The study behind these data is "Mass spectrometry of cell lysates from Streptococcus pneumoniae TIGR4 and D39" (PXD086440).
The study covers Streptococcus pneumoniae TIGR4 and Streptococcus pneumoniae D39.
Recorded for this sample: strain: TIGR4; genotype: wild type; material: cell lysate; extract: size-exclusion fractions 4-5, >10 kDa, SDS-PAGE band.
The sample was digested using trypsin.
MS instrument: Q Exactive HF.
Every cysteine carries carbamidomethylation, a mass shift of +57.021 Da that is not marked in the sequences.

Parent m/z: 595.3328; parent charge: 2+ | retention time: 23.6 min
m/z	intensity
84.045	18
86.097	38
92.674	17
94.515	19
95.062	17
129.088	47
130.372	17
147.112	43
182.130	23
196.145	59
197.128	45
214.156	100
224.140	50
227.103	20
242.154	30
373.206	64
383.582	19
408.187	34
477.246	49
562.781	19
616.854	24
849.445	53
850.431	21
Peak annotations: 214.156 is a2; 373.206 is y3; 849.445 is y7; 224.140 is b2-H2O; 477.246 is internal PEIH; 197.128 is internal VP; 147.112 is y1; 86.097 is imm(L/I); 242.154 is b2; 227.103 is internal PE; 84.045 is imm(E-H2O)
Best candidate: QIVPEIHPEK
Estimated confidence: 0.90
Modified residues: none; Formula: C54H88N14O16; Calculated mass: 1188.6503 Da; Error: +0.7 ppm; Intensity explained: 62%; Bonds covered: 4 of 9; Protein match: Cell wall-associated serine protease PrtA (prtA, A0A0H2ZRA8); Residues: 858-867